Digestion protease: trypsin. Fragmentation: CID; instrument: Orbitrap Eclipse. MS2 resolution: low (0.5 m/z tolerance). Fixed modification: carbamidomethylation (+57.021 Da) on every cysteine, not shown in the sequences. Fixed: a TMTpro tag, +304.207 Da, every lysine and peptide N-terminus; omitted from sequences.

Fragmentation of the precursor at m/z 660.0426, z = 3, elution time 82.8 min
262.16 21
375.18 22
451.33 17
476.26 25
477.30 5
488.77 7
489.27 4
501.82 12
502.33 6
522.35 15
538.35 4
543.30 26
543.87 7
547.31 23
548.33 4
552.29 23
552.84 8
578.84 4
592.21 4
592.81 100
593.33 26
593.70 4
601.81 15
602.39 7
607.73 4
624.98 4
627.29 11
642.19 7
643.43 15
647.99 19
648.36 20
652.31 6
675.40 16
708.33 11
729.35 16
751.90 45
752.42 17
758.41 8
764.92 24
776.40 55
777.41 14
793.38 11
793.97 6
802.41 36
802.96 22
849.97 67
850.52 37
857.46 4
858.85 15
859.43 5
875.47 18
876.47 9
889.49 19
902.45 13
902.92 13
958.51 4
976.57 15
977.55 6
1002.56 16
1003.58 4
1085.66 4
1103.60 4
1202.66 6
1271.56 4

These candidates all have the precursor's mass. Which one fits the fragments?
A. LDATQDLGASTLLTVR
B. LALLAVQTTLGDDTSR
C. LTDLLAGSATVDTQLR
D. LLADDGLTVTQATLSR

D
b and y ion matches: 3 for A, 5 for B, 0 for C and 14 for D.

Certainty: 99%
Fragment ions: y2 (262.16) | y3 (375.18) | y4 (476.26) | y5 (547.31) | y6 (675.40) | y7 (776.40) | y8 (875.47) | y9 (976.57) | y9^2 (488.77) | b3 (602.39) | b6 (889.49) | b7 (1002.56) | b8 (1103.60) | b8^2 (552.29) | b9 (1202.66) | b9^2 (601.81) | b10^2 (652.31) | b12^2 (751.90) | b13^2 (802.41) | b14^2 (858.85) | b15^2 (902.92) | y7-H2O (758.41) | y8-H2O (857.46) | y9-H2O (958.51) | b8-H2O (1085.66) | b8-H2O^2 (543.30) | b9-H2O^2 (592.81) | b10-H2O^2 (643.43) | b13-H2O^2 (793.38) | b14-H2O^2 (849.97) | y4 iso1 (477.30) | y5 iso1 (548.33) | y7 iso1 (777.41) | y8 iso1 (876.47) | y9 iso1 (977.55) | b7 iso1 (1003.58)